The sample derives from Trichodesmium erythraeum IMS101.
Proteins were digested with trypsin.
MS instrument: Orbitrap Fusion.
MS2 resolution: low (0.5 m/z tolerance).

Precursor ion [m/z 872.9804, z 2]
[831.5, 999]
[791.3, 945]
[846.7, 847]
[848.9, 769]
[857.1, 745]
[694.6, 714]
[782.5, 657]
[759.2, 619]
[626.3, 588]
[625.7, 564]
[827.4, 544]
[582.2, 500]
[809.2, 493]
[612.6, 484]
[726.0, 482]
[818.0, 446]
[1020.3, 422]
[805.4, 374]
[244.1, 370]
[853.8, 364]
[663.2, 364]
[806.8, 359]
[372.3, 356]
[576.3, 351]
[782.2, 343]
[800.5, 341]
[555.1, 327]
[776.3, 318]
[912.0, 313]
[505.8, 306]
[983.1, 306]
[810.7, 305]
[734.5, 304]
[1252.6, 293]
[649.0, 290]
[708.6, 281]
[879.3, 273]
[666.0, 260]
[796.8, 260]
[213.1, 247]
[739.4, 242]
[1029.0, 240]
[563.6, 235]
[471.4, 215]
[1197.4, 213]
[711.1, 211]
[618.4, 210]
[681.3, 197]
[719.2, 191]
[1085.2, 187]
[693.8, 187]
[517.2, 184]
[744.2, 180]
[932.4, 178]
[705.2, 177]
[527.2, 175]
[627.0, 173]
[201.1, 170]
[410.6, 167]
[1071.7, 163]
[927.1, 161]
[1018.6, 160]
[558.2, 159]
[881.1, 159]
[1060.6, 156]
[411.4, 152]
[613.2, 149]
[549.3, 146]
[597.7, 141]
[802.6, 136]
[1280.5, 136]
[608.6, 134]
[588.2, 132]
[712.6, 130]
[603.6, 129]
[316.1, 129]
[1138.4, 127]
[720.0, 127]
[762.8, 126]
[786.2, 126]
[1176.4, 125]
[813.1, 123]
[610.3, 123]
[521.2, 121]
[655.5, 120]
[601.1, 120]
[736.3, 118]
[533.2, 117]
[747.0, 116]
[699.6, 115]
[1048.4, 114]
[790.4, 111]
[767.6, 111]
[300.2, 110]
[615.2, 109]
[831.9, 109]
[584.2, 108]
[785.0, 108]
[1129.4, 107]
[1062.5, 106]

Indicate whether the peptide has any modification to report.
Yes; oxidation on M6.

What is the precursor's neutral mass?
1743.946 Da, obtained as 2 × (m/z − 1.00728).

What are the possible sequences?
IVSEVM(ox)SSNPITVKPK [near certain, 98%]

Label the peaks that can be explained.
b(2) (213.1), y(2) (244.1), b(3) (300.2), y(3) (372.3), b(4)-H2O (411.4), y(4) (471.4), y(7) (782.5), b(10) (1060.6)

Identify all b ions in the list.
b2, b3 and b10.

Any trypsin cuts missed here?
Missed sites: 0.

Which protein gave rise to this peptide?
Putative signal transduction protein with CBS domains (Tery_2240, Q112V5), residues 5 to 20.